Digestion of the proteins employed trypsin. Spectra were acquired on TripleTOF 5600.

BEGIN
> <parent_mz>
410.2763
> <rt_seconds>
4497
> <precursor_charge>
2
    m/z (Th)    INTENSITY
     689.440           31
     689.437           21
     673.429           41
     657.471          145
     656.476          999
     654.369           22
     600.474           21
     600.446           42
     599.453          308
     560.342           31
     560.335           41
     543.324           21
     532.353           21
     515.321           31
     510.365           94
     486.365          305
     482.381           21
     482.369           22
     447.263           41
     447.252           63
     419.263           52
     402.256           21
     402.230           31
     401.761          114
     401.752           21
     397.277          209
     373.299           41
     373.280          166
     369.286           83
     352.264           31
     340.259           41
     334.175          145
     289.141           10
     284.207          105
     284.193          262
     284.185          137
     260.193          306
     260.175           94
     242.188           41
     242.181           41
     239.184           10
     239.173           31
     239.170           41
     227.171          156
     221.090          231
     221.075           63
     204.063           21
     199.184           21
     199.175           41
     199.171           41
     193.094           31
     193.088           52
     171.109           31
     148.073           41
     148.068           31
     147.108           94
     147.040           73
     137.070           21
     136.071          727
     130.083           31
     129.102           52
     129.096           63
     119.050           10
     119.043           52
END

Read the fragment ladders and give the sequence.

Precursor record: m/z 410.2763 | charge 2+ | neutral mass 818.538 Da.

y series | from C-terminus | start H2O + H+ (19.018):
y2 260.193: +241.175 = a gap that could be K + L/I
y3 373.280: +113.087 = L/I
y4 486.365: +113.085 = L/I
y5 599.453: +113.088 = L/I
y6 656.476: +57.023 = G
MH+ - last y ion: 163.07 = Y

The b ladder begins at 1.007 (a proton) and is read from the N-terminus:
b2 221.090: +220.083 = a gap that could be G + Y
b3 334.175: +113.085 = L/I
b4 447.263: +113.088 = L/I
b5 560.342: +113.079 = L/I
b6 673.429: +113.087 = L/I
MH+ less water exceeds the last b ion by 128.11, corresponding to K

YGLLILK matches; calculated mass 818.527 Da. The mass differences alone cannot distinguish L from I.

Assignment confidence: 99%
Ions assigned: 129.10: y1-H2O, 193.09: a2, 221.09: b2, 242.19: y2-H2O, 260.19: y2, 334.18: b3, 340.26: internal LLI, 373.28: y3, 397.28: internal GLLI, 401.76: p-NH3^2, 419.26: a4, 447.26: b4, 486.37: y4, 560.34: b5, 599.45: y5, 656.48: y6, 673.43: b6